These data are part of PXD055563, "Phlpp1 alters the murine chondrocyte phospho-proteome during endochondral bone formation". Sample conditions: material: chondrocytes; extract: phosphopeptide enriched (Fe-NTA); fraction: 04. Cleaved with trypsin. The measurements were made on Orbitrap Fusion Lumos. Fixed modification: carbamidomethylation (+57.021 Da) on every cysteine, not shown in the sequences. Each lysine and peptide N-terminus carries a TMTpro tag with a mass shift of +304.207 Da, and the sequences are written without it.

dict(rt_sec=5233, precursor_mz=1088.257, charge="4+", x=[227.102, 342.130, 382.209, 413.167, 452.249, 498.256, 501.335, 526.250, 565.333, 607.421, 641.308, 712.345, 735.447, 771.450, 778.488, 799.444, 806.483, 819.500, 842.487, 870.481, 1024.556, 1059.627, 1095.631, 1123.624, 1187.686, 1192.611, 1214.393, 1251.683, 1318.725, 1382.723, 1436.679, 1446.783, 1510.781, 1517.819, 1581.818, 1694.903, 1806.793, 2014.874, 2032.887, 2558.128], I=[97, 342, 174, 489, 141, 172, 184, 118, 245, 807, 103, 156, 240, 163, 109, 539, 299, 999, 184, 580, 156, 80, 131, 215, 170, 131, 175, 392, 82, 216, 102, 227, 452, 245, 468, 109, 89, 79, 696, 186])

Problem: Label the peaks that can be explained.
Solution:
227.102  int(PE)
342.130  int(PED)
382.209  int(PGVQ)
413.167  int(PEDA)
452.249  b1
501.335  b2-CH4SO
526.250  int(PEDAI)
565.333  b2
607.421  y2
641.308  int(PGVQMQ)
735.447  b4-CH4SO
771.450  a4
799.444  b4
806.483  b5-CH4SO
819.500  y4
842.487  a5
870.481  b5
1024.556  b7
1059.627  b8-CH4SO
1095.631  a8
1123.624  b8
1187.686  b9-CH4SO
1192.611  y7
1251.683  b9
1318.725  b10-CH4SO
1382.723  b10
1436.679  y9
1446.783  b11-CH4SO
1510.781  b11
1517.819  b12-CH4SO
1581.818  b12
1694.903  b13
1806.793  y13-H3PO4
2032.887  y15-H3PO4
2558.128  y20-H3PO4

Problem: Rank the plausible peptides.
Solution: M(ox)LPHAPGVQMQAIPEDAIPEES(ph)GDEDEEDPDKR
Probability: 0.99
Not ruled out: none found

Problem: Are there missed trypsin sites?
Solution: Count: 1. Location: after K32.

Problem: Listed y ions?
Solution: y2, y4, y7 and y9.

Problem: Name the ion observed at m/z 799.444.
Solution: Peak at m/z 799.444, assigned b4: the first 4 residues (MLPH), charge 1+.